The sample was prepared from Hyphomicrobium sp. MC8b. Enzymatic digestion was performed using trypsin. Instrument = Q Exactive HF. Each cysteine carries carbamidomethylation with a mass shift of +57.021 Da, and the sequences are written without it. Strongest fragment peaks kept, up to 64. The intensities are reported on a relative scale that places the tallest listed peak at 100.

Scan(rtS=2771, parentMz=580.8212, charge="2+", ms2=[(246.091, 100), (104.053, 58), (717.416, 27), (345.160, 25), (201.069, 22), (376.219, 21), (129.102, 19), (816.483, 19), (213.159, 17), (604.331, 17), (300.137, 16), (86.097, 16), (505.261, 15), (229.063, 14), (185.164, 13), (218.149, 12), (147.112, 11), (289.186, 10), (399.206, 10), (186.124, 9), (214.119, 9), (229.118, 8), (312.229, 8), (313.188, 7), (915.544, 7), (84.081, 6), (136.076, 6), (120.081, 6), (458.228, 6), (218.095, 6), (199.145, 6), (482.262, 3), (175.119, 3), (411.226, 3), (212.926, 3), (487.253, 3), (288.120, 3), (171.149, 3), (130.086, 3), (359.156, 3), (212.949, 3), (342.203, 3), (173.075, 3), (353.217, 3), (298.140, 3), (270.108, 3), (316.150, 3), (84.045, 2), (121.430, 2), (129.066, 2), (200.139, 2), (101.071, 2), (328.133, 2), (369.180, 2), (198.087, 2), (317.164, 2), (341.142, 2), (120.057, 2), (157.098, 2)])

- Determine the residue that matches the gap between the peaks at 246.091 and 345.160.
  The step is 99.069; valine (V) has residue mass 99.068 and matches it.

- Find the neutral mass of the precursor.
  The neutral mass is 1159.628 Da, from (m/z − 1.00728) × 2.

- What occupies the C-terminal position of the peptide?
  K, lysine.

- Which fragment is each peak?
  - 147.112: y(1) +K
- 218.149: y(2) +A
- 289.186: y(3) +A
- 376.219: y(4) +S
- 505.261: y(5) +E
- 604.331: y(6) +V
- 717.416: y(7) +I
- 816.483: y(8) +V
- 915.544: y(9) +V
- 246.091: b(2) +MN
- 345.160: b(3) +V
- 129.102: y(1)-18
- 130.086: y(1)-17
- 200.139: y(2)-18
- 487.253: y(5)-18
- 229.063: b(2)-17
- 328.133: b(3)-17
- 218.095: a(2)
- 317.164: a(3)
- 171.149: int(VV-28)
- 185.164: int(VI-28)
- 186.124: int(NV-28)
- 199.145: int(VV)
- 213.159: int(VI)
- 214.119: int(NV)
- 229.118: int(VE)
- 270.108: int(ESA-18)
- 288.120: int(ESA)
- 298.140: int(VES-18)
- 312.229: int(VVI)
- 313.188: int(NVV)
- 316.150: int(VES)
- 342.203: int(IVE)
- 359.156: int(ESAA)
- 84.045: imm. E-18
- 84.081: imm. K-17
- 86.097: imm. L/I
- 104.053: imm. M

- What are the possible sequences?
  MNVVIVESAAK, probability 99%

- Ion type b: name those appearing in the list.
  b2 and b3.